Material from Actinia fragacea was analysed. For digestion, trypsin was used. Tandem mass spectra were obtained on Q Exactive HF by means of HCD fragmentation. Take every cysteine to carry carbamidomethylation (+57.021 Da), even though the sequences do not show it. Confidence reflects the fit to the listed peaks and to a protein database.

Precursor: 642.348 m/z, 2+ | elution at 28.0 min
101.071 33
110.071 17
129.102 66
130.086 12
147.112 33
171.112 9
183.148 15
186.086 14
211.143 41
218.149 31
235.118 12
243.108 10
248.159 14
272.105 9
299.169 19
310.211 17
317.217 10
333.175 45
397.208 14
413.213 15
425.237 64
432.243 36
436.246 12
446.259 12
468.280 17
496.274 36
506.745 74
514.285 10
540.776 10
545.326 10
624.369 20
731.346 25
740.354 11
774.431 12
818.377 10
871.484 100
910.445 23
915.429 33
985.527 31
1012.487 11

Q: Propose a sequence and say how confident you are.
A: LGQNPTNIEVAK (99%)

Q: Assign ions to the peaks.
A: immonium Q (101.071), y1-H2O (129.102), y1-NH3 (130.086), y1 (147.112), b2 (171.112), y2 (218.149), b3 (299.169), y3 (317.217), b4 (413.213), y8++ (436.246), y4 (446.259), y7 (774.431), y8 (871.484), y9 (985.527)

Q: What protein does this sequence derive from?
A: Myosin-2 essential light chain-like (LOC116290646, A0A6P8HLU3, Actinia tenebrosa), residues 40 to 51.